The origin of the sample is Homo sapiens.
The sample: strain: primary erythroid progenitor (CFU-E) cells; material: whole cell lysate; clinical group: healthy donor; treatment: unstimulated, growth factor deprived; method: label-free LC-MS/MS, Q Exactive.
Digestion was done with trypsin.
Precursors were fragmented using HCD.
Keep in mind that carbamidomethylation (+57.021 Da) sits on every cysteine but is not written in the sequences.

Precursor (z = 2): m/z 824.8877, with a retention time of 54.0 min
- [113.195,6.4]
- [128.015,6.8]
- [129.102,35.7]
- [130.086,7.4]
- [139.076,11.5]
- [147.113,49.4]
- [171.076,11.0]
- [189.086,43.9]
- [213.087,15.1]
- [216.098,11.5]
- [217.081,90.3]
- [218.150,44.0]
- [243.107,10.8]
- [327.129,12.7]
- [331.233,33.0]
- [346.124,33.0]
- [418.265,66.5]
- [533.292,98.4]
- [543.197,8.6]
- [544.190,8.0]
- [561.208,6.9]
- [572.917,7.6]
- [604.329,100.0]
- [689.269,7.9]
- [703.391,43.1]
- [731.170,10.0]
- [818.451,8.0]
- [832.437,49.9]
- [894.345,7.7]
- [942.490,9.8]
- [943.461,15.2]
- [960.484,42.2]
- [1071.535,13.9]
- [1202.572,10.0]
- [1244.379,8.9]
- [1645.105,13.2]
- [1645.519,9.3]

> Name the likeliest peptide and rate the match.
SEETNQQEVAN(deam)SLAK
Est. probability: 99%

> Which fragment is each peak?
129.10: y1-H2O | 130.09: y1-NH3 | 147.11: y1 | 189.09: a2 | 216.10: internal-TN | 217.08: b2 | 218.15: y2 | 243.11: internal-NQ | 331.23: y3 | 346.12: b3 | 418.27: y4 | 533.29: y5 | 543.20: b5-H2O | 544.19: b5-NH3 | 561.21: b5 | 604.33: y6 | 689.27: b6 | 703.39: y7 | 832.44: y8 | 942.49: y9-H2O | 943.46: y9-NH3 | 1071.54: y10-NH3

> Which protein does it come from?
DnaJ homolog subfamily C member 13 (DNAJC13, O75165), residues 1566 to 1580.

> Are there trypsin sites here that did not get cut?
No.

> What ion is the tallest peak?
Peak m/z 604.329 -> y6: the last 6 residues (ANSLAK), charge 1+.

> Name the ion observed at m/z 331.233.
The peak at m/z 331.233 comes from y3, that is, the last 3 residues (LAK), charge 1+.